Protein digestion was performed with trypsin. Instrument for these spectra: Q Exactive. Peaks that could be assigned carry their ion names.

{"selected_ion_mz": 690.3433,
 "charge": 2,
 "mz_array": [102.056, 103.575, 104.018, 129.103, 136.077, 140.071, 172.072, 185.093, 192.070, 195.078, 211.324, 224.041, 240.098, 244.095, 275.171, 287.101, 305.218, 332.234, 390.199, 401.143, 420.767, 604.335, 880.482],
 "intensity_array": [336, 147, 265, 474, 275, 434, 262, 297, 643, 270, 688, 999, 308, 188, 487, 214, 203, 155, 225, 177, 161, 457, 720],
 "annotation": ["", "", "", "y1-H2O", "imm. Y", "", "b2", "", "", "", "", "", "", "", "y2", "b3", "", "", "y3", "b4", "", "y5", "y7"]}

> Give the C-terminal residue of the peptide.
K = lysine.

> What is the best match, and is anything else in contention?
NGDNVYLTIDQK - confident

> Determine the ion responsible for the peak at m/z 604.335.
The ion at m/z 604.335 is y5, corresponding to the last 5 residues (TIDQK), charge 1+.

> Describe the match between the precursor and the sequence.
Since the calculated m/z is 690.3437, the error works out to -0.6 ppm.

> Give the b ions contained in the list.
b2, b3 and b4.